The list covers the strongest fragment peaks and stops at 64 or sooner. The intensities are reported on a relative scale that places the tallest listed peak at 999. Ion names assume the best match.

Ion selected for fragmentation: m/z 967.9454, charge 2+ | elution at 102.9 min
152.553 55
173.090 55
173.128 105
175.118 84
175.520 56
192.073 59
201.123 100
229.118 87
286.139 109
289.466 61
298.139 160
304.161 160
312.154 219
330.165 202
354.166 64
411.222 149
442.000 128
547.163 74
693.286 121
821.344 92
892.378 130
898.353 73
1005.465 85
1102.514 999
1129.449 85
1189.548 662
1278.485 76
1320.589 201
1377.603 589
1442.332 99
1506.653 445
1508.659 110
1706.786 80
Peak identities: 175.118 y1, 304.161 y2, 693.286 y5, 821.344 y6, 892.378 y7, 1005.465 y8, 1102.514 y9, 1189.548 y10, 1320.589 y11, 1377.603 y12, 1506.653 y13, 229.118 b2, 330.165 b3, 312.154 b3-H2O, 411.222 b4-H2O, 201.123 a2, 286.139 VEG internal
Rank 1: LDTVEGMSPLAQMEEER
Confidence: very strong
Mods: none
Backbone bonds with an ion: 13 of 16
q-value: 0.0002
Protein's organism: Sparus aurata
Order not fixed by the main ion series: L1-D2, M13-E15

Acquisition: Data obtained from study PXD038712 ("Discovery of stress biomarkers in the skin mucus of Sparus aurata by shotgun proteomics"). Species: Sparus aurata. The sample: material: skin mucus; treatment: hypoxia. Proteolytic enzyme: trypsin. Data were collected on Q Exactive.